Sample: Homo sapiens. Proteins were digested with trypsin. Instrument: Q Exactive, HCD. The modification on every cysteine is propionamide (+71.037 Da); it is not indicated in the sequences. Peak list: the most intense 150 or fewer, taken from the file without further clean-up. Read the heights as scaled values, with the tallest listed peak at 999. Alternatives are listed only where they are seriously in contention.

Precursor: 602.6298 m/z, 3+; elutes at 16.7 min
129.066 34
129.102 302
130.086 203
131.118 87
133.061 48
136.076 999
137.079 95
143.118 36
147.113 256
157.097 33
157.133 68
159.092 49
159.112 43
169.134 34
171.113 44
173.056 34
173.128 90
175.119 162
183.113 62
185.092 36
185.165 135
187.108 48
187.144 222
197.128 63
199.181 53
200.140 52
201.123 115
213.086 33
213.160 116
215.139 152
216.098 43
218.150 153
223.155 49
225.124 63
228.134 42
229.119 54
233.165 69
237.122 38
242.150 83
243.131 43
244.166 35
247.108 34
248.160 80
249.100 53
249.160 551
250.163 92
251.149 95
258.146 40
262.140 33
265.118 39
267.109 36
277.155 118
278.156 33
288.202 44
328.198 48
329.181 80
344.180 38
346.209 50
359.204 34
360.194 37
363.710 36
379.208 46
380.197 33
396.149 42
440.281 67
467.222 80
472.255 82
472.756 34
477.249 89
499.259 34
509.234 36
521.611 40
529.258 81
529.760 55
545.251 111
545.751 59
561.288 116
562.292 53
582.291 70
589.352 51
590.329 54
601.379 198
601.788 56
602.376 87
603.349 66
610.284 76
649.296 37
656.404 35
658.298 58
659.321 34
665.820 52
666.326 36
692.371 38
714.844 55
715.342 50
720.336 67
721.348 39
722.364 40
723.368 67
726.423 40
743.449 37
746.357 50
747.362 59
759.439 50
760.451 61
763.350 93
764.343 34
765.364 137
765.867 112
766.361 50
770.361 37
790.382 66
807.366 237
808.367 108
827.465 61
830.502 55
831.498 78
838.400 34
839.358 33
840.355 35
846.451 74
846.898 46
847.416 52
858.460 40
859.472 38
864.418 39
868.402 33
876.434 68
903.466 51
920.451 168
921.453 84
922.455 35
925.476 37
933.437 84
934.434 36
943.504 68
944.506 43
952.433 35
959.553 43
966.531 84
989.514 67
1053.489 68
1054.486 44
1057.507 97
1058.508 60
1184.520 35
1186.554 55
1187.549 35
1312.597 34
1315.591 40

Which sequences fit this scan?
LYTLEEHLSNEMQAK
P(correct): 99%

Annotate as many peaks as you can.
147.113 [y1], 218.150 [y2], 346.209 [y3], 477.249 [y4], 720.336 [y6], 807.366 [y7], 920.451 [y8], 1057.507 [y9], 529.258 [y9^2+], 1186.554 [y10], 1315.591 [y11], 658.298 [y11^2+], 714.844 [y12^2+], 765.364 [y13^2+], 846.898 [y14^2+], 277.155 [b2], 129.102 [y1-18], 130.086 [y1-17], 200.140 [y2-18], 201.123 [y2-17], 328.198 [y3-18], 329.181 [y3-17], 649.296 [y11-18^2+], 360.194 [b3-18], 1312.597 [b11-17], 249.160 [a2], 187.144 [internal TL-28], 197.128 [internal TL-18], 215.139 [internal TL], 223.155 [internal HL-28], 237.122 [internal YT-28], 247.108 [internal YT-18], 249.100 [internal EH-18], 251.149 [internal HL], 265.118 [internal YT], 267.109 [internal EH], 344.180 [internal TLE], 396.149 [internal EEH], 467.222 [internal EHLS], 509.234 [internal LEEH], 136.076 [immonium Y], 137.079 [immonium Y isotope], 250.163 [a2 isotope], 278.156 [b2 isotope], 529.760 [y9^2+ isotope], 715.342 [y12^2+ isotope], 765.867 [y13^2+ isotope], 808.367 [y7 isotope], 921.453 [y8 isotope], 922.455 [y8 2nd isotope], 1058.508 [y9 isotope], 1187.549 [y10 isotope]
Probably co-isolated: LQHLENELTHDIITK, 3+, precursor 601.99. Ions: 242.150 [b2], 248.160 [y2], 379.208 [b3], 589.352 [y5], 827.465 [y7], 864.418 [b7]